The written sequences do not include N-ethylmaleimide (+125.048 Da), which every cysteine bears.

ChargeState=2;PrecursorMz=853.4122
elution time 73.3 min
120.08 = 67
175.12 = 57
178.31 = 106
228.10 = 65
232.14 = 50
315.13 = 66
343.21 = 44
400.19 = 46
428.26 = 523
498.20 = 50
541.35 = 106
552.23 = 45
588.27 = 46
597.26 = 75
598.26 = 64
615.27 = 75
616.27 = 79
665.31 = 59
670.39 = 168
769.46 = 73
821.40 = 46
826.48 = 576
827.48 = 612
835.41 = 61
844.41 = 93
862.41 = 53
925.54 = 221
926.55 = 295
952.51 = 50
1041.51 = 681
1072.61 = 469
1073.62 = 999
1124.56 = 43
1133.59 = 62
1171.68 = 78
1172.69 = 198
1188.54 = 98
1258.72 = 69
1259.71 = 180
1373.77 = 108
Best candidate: IAFWM[+15.9949]PEVMNQPAR [90%]
Modifications: oxidation on M5
Cleavages seen: 4 of 13
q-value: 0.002
Protein match: Eukaryotic translation initiation factor 3 subunit B (PRT1, A0A0K3CEB3)
Protein's organism: Rhodotorula toruloides
Measured neutral mass: 1704.810 Da
Peak labels: 120.08 F immonium | 175.12 y1 | 343.21 y3 | 665.31 b5 | 844.41 p-H2O 2+ | 1041.51 y9 | 1188.54 y10

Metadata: Species listed for the study: Yarrowia lipolytica and Rhodotorula toruloides. The study tests whether lipid accumulation in nitrogen- or phosphorus-limited oleaginous yeasts comes from higher lipid biosynthetic flux or from less dilution by growth, using 13C-glucose tracing and quantitative proteomics in Rhodotorula toruloides and Yarrowia lipolytica. These runs are label-free, absolute-quantification proteomics of R. toruloides lysate spiked with the UPS2 standard and fractionated by reverse-phase HPLC. Conditions of this sample: strain: IFO0880; material: cells; method: label-free data-dependent acquisition, Orbitrap Fusion Lumos. Peptides were generated by digestion with trypsin. Fragment ions were generated by HCD.